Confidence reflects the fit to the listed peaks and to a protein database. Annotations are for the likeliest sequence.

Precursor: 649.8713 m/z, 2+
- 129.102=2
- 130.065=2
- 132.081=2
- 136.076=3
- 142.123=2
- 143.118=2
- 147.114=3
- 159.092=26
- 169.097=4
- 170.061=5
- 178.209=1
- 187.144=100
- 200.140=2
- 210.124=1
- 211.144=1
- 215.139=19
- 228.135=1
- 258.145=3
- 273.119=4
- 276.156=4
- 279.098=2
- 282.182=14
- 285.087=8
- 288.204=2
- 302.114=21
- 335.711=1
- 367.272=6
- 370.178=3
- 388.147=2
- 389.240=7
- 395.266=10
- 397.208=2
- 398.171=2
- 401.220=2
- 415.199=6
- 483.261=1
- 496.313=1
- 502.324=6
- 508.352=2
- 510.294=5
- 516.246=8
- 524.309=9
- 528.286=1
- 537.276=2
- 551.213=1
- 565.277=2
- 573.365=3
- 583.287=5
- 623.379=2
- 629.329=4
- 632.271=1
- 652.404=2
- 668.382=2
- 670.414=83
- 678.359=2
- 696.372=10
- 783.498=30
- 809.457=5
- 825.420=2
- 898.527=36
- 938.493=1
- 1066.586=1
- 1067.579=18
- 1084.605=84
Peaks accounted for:
m/z 129.102: y1-H2O
m/z 147.114: y1
m/z 159.092: imm. W
m/z 169.097: internal PA
m/z 187.144: a2
m/z 211.144: internal IP
m/z 215.139: b2
m/z 258.145: y2-H2O
m/z 276.156: y2
m/z 282.182: internal IPA
m/z 302.114: internal WD
m/z 335.711: y6²⁺
m/z 389.240: y3
m/z 395.266: internal IPAL
m/z 397.208: internal DIPA
m/z 401.220: b3
m/z 415.199: internal IWD
m/z 502.324: y4
m/z 516.246: b4
m/z 524.309: internal PALIE
m/z 528.286: internal IWDI
m/z 573.365: y5
m/z 629.329: b5
m/z 652.404: y6-H2O
m/z 670.414: y6
m/z 783.498: y7
m/z 898.527: y8
m/z 1066.586: y9-H2O
m/z 1067.579: y9-NH3
m/z 1084.605: y9
Suggested sequence: TIWDIPALIEK
Confidence: very high
Mods: none
Molecular formula: C62H99N13O17
Mass error: -0.1 ppm
Share of listed intensity explained: 85%
Bonds covered: 9 of 10
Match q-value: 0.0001
Organism: Trichoplusia ni
Neutral mass: 1297.728 Da
Stretches of unproven order: T1-I2

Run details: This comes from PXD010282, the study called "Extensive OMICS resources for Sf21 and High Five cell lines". Species in the dataset: Spodoptera frugiperda and Trichoplusia ni. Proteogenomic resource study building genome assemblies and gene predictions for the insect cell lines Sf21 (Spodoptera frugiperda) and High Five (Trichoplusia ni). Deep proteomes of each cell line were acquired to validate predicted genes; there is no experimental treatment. Sample conditions: strain: High Five; material: cells; extract: tryptic peptides, high pH reversed-phase prefractionated; method: MaxQuant Andromeda peak list, HCD FTMS. The peptides come from proteins digested with trypsin. Peaks come from MaxQuant's processed lists, in which most multiply charged fragments are given as 1+.